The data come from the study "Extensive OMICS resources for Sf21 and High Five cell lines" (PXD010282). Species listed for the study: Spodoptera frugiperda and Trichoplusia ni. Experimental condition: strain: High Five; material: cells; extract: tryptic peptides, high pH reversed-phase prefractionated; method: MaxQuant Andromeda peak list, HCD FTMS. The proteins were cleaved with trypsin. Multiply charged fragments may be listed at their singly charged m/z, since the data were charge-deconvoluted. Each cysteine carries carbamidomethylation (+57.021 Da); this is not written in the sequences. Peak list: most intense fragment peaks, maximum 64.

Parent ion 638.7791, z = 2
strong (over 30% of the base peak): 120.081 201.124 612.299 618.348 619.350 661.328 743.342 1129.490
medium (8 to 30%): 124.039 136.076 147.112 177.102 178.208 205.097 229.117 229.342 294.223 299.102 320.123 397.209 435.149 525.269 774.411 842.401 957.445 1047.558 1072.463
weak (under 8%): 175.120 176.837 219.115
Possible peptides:
1) FGDDVMSQYSK	almost certain
Mods: none; Molecular formula: C55H81N13O20S; Theoretical neutral mass: 1275.5442 Da; Precursor mass error: -0.4 ppm; Matched intensity: 55%; Cleavages seen: 9 of 10; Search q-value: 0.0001; Protein match: Exportin-2 (LOC113494292, A0A7E5VJ98); Protein positions: 759-769; Residues whose order the peaks leave open: Y9-S10
Assignments:
Imm-F 120.081
Imm-Y 136.076
y1 147.112
a2 177.102
b2 205.097
b3 320.123
y3 397.209
b4 435.149
y4 525.269
y5 612.299
y6 743.342
y7 842.401
y8 957.445
y9 1072.463
y10 1129.490